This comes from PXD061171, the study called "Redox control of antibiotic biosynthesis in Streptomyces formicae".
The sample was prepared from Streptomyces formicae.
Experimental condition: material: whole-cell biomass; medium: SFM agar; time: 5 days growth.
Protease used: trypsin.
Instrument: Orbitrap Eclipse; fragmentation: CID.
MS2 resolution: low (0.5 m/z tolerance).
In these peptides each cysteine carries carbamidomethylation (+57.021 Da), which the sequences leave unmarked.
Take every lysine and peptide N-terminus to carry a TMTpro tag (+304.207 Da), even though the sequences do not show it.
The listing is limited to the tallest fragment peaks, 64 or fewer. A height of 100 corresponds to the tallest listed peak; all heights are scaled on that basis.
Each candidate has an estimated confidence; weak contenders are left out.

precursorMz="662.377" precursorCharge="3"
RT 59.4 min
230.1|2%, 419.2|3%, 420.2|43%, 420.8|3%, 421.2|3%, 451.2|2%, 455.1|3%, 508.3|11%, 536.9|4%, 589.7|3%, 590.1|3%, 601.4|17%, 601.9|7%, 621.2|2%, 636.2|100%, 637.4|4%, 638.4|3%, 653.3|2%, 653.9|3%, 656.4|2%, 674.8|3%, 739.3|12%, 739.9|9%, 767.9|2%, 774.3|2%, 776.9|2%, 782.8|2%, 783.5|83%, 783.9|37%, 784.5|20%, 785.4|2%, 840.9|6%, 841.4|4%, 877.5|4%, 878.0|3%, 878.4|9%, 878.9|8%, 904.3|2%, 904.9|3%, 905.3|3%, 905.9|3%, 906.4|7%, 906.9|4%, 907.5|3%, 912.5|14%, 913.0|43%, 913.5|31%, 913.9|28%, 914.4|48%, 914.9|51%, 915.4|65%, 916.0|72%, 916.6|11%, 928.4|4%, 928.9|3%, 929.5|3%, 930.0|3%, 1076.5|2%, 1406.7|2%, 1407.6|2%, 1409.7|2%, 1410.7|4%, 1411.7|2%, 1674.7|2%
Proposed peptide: DGKYEFEGK
Match confidence: 0.99
Modifications: only the fixed ones | Elemental formula: C72[13C]21H144N14[15N]6O26 | Calculated mass: 1984.1087 Da | Explained intensity: 25% | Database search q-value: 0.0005 | Measured neutral mass: 1984.109 Da
Peak assignments: 783.5 is y8++, 420.2 is b1, 913.5 is y5, 601.4 is b5++, 739.3 is b7++, 508.3 is y2, 536.9 is b4++, 674.8 is b6++, 1076.5 is y6, 451.2 is y1, 767.9 is b8++